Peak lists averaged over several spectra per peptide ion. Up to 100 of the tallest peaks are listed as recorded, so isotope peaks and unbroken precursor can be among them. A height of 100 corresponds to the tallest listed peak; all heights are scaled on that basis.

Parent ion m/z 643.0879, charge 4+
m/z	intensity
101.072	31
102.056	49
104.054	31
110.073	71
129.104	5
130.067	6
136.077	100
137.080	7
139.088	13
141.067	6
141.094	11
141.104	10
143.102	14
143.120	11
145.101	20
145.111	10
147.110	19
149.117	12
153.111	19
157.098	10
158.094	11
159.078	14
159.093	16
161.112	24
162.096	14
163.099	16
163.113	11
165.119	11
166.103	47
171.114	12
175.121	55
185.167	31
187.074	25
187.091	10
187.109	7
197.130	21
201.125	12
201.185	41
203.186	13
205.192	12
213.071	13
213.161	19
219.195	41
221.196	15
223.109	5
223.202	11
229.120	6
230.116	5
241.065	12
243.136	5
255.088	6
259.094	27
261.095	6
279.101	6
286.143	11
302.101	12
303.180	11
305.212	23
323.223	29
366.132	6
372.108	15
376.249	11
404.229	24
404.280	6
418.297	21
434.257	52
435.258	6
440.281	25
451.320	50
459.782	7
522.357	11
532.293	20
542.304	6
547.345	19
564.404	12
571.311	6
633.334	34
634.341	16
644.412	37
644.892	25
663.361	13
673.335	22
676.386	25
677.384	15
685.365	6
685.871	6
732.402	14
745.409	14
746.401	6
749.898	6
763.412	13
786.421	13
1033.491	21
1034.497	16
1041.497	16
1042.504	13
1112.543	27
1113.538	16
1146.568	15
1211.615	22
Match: [iTRAQ8plex]-EIESYDAVLVLGEDVTQTGAR (confident)
PTMs: an iTRAQ 8-plex tag on the N-terminus | Calculated mass: 2568.3226 Da | Matched intensity: 40% | Bonds covered: 15 of 20 | Protein match: NADH-quinone oxidoreductase subunit G (nuoG, P33602) | Species: Escherichia coli | Order taken from the database: Y5-D6, L9-V10, G12-D14, G19-A20
Identified fragments:
ion	m/z
imm(Q)	101.072
imm(E)	102.056
imm(Y)	136.077
imm(Y) isotope	137.080
y1-NH3	158.094
y1	175.121
TGA internal	230.116
DAV internal	286.143
GED internal	302.101
y3	303.180
intact tag	305.212
SYD internal	366.132
y4	404.229
b1	434.257
b1 isotope	435.258
y5	532.293
b2	547.345
y6	633.334
y6 isotope	634.341
b3	676.386
b3 isotope	677.384
y7	732.402
b4-H2O	745.409
b4-H2O isotope	746.401
b4	763.412
y10	1033.491
y10 isotope	1034.497
b6	1041.497
b6 isotope	1042.504
b7	1112.543
b7 isotope	1113.538
y11	1146.568
b8	1211.615

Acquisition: The sample material stems from Escherichia coli. For these spectra the fragmentation method was HCD.